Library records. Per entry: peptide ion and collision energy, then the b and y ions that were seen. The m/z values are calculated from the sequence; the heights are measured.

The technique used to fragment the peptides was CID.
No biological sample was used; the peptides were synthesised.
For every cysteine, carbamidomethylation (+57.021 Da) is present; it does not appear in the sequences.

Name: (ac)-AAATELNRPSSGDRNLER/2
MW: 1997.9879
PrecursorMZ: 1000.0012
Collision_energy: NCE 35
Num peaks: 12
531.29 60 y4
687.39 100 y5
713.35 10 b7
757.40 20 y13^2+
848.42 20 b16^2+
869.45 60 b8
912.95 999 b17^2+
946.47 10 y8
1130.55 10 y10
1197.59 10 b12
1312.61 230 b13
1824.88 40 b17

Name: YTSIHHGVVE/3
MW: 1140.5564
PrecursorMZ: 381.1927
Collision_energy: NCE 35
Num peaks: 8
148.06 140 y1
247.13 50 y2
265.12 20 b2
370.18 50 b6^2+
439.23 40 y8^2+
448.22 240 b8^2+
489.75 40 y9^2+
497.76 999 b9^2+

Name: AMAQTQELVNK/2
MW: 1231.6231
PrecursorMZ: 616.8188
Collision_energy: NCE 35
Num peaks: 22
203.08 180 b2
261.16 470 y2
274.12 110 b3
301.68 40 y5^2+
360.22 509 y3
402.18 150 b4
416.23 20 y7^2+
473.31 340 y4
480.26 140 y8^2+
503.23 190 b5
515.78 999 y9^2+
581.30 250 y10^2+
602.35 370 y5
631.29 90 b6
730.41 470 y6
760.33 160 b7
831.46 959 y7
873.41 350 b8
959.52 400 y8
972.48 689 b9
1030.55 829 y9
1086.52 200 b10

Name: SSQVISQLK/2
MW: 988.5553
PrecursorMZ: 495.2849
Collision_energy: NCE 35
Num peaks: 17
147.11 60 y1
175.07 40 b2
260.20 110 y2
294.69 30 y5^2+
303.13 200 b3
388.26 220 y3
402.20 649 b4
408.25 709 y7^2+
451.77 80 y8^2+
475.29 919 y4
515.28 410 b5
588.37 999 y5
602.31 130 b6
687.44 649 y6
730.37 100 b7
815.50 150 y7
843.46 230 b8

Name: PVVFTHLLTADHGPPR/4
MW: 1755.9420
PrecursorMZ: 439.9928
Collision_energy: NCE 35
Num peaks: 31
175.12 20 y1
197.13 90 b2
272.17 10 y2
282.16 90 y5^2+
296.20 20 b3
341.19 150 b6^2+
369.22 90 y3
375.19 20 y7^2+
397.73 80 b7^2+
405.22 70 y11^3+
425.71 70 y8^2+
426.25 220 y4
444.58 20 b12^3+
454.27 20 b8^2+
463.58 70 b13^3+
482.25 300 y9^2+
487.92 160 y13^3+
495.93 20 b14^3+
504.80 20 b9^2+
520.95 999 y14^3+
528.28 10 b15^3+
538.80 250 y10^2+
540.32 20 b10^2+
544.31 10 b5
553.97 230 y15^3+
563.30 20 y5
597.83 110 b11^2+
607.33 50 y11^2+
657.85 60 y12^2+
681.37 40 b6
731.38 70 y13^2+

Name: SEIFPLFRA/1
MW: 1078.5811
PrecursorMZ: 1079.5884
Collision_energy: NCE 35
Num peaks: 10
330.17 20 b3
393.22 20 y3
477.23 30 b4
574.29 30 b5
603.36 140 y5
687.37 40 b6
750.43 80 y6
834.44 50 b7
863.51 999 y7
990.54 250 b8

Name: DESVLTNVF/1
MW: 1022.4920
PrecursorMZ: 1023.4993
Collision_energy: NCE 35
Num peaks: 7
480.25 30 y4
544.26 30 b5
593.33 60 y5
645.31 50 b6
759.35 60 b7
779.43 20 y7
858.42 999 b8

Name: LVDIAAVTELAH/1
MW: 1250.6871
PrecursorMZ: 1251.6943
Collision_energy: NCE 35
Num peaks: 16
441.27 10 b4
469.24 180 y4
512.31 70 b5
570.29 500 y5
583.34 280 b6
669.36 180 y6
682.41 539 b7
740.39 230 y7
783.46 120 b8
811.43 270 y8
912.50 999 b9
924.51 639 y9
1025.59 759 b10
1039.54 220 y10
1096.62 839 b11
1138.61 10 y11